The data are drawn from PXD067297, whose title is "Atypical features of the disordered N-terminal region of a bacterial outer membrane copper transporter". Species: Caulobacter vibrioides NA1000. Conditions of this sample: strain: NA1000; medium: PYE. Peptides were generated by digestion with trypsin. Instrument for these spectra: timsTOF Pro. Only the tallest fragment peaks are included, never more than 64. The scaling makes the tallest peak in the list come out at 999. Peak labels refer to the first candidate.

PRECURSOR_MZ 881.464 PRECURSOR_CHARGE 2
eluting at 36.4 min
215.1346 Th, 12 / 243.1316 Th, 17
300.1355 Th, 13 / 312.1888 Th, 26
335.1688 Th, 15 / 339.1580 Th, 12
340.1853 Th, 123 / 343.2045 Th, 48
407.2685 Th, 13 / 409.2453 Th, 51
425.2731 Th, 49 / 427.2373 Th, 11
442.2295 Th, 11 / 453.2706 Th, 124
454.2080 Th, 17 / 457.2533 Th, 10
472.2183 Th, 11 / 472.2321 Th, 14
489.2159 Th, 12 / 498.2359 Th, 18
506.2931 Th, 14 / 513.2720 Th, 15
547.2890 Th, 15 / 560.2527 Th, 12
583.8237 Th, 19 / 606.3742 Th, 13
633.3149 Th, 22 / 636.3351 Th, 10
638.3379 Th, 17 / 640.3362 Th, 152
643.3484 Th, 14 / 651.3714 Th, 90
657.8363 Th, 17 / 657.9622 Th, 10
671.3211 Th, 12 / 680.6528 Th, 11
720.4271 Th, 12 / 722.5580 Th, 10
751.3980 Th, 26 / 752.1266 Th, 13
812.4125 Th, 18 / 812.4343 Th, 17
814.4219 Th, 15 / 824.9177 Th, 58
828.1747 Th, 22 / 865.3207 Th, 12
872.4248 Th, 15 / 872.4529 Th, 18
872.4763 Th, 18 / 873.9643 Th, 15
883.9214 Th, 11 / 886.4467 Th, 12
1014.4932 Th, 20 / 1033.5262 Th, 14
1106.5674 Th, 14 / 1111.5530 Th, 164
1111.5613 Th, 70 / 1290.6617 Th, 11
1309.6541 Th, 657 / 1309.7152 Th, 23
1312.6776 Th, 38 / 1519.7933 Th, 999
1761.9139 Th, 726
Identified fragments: {"1519.7933": "y15", "1761.9139": "prec", "1309.6541": "y13", "1111.5530": "y11", "640.3362": "y6", "453.2706": "b4", "340.1853": "b3", "651.3714": "b6", "824.9177": "y16++", "409.2453": "internal PLPT", "425.2731": "a4", "343.2045": "y3", "751.3980": "y15-H2O++", "312.1888": "a3", "1014.4932": "y10", "872.4529": "prec-H2O++", "498.2359": "internal PTPMA", "812.4343": "y8", "243.1316": "b2", "506.2931": "internal PLPTP", "300.1355": "internal PMA", "442.2295": "y9++", "472.2183": "internal PMAAT", "1290.6617": "b13"}
Candidate peptides:
1. IEPLPTPMAATPAEPAR (99%)
Explained intensity: 84%
Bond coverage: 11 of 16
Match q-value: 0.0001
Organism: Caulobacter vibrioides
Observed mass: 1760.913 Da
Order taken from the database: P5-T6, A10-T11, P12-A13, P15-R17